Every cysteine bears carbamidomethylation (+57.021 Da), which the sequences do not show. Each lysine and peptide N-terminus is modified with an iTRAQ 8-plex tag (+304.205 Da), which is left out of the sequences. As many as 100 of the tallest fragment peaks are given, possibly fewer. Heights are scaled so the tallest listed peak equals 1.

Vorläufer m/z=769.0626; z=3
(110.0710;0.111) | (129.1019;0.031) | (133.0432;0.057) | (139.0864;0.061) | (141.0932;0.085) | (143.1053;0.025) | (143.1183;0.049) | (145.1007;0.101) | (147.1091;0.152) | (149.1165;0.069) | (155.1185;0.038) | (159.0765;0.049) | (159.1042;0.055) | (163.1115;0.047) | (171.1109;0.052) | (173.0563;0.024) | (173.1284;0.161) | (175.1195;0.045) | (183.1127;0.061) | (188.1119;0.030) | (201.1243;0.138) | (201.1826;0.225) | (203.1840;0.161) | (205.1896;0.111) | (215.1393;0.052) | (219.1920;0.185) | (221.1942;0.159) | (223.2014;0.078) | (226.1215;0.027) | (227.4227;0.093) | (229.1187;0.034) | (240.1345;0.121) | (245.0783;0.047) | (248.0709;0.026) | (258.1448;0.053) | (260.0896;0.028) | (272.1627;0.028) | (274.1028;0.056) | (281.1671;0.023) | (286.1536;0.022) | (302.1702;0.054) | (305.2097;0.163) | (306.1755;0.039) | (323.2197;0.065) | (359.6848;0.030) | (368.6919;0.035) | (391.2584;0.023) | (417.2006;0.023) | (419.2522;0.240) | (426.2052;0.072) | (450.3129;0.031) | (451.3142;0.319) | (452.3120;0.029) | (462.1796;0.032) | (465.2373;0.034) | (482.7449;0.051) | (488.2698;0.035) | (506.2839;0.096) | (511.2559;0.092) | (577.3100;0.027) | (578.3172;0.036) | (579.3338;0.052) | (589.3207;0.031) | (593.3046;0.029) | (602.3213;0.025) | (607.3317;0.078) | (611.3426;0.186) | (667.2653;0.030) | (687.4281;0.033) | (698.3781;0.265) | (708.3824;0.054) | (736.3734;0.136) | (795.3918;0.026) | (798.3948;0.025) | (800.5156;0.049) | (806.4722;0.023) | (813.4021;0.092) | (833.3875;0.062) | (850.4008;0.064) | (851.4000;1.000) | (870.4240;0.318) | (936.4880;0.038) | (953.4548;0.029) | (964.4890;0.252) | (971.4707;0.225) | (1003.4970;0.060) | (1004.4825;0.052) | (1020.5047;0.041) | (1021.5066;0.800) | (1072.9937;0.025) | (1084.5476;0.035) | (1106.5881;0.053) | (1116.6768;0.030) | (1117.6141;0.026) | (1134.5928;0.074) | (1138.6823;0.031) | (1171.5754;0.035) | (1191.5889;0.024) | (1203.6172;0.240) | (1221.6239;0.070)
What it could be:
* NSTEDLGLSLTGDSCK	0.99
Mods: only the fixed ones
Explained intensity: 67%
Bonds covered: 15 of 15
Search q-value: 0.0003
Protein: TP53-binding protein 1 (TP53BP1, A0A452E2Y2)
Position in protein: 493-508
Measured neutral mass: 2304.166 Da
Residues whose order the peaks leave open: none
Marked peaks: 851.4000 [b5] | 1021.5066 [b7] | 451.3142 [y1] | 870.4240 [y5] | 698.3781 [y3] | 964.4890 [b6] | 419.2522 [b1] | 1203.6172 [b9-H2O] | 971.4707 [y6] | 611.3426 [y2] | 305.2097 [intact tag] | 173.1284 [LS-CO internal] | 201.1243 [LS internal] | 736.3734 [b4] | 240.1345 [GLS-H2O internal] | 506.2839 [b2] | 813.4021 [y4] | 607.3317 [b3] | 1134.5928 [b8] | 1221.6239 [b9] | 833.3875 [b5-H2O] | 183.1127 [LS-H2O internal] | 1003.4970 [b7-H2O] | 133.0432 [C(cam) immonium] | 274.1028 [TGD internal] | 708.3824 [a4] | 302.1702 [SLT internal] | 258.1448 [GLS internal] | 1106.5881 [a8] | 1004.4825 [b7-NH3] | 215.1393 [LT internal] | 579.3338 [a3] | 171.1109 [LG internal] | 143.1183 [LG-CO internal] | 159.0765 [TG internal] | 306.1755 [y2++] | 936.4880 [a6] | 1171.5754 [y8] | 1084.5476 [y7] | 488.2698 [b2-H2O] | 229.1187 [DL internal] | 589.3207 [b3-H2O] | 953.4548 [y6-H2O] | 795.3918 [y4-H2O] | 173.0563 [GD internal] | 391.2584 [a1]

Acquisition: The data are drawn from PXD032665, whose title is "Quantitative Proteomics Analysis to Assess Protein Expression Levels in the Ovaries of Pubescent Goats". Sample from Capra hircus. Peptides were produced with trypsin as the protease. Instrument: Q Exactive HF.